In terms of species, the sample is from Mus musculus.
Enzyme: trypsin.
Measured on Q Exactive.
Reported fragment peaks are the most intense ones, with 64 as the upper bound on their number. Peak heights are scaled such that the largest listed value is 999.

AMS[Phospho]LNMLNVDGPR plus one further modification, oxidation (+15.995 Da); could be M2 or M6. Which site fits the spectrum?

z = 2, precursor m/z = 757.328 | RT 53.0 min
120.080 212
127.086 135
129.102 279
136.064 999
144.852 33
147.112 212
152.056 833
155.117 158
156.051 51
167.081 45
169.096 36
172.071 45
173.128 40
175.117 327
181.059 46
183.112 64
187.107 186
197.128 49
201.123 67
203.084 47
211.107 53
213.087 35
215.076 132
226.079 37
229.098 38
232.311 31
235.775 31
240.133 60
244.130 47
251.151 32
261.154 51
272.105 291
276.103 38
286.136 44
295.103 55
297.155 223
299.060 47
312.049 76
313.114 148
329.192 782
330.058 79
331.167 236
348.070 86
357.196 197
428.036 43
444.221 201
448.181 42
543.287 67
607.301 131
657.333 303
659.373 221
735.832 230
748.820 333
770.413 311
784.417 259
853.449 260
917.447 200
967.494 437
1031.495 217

The residue carrying it is M6: AMS[Phospho]LNM[Oxidation]LNVDGPR. It is M6, and not M2, that fits b2 at 203.084, y8 at 917.447 and y9 at 1031.495.

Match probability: 99%
Ion assignments: 175.117 (y1) | 329.192 (y3) | 444.221 (y4) | 543.287 (y5) | 657.333 (y6) | 770.413 (y7) | 917.447 (y8) | 1031.495 (y9) | 203.084 (b2) | 853.449 (y8-CH4SO) | 967.494 (y9-CH4SO) | 607.301 (y11-H3PO4++) | 272.105 (b3-H3PO4) | 748.820 (precursor-NH3++)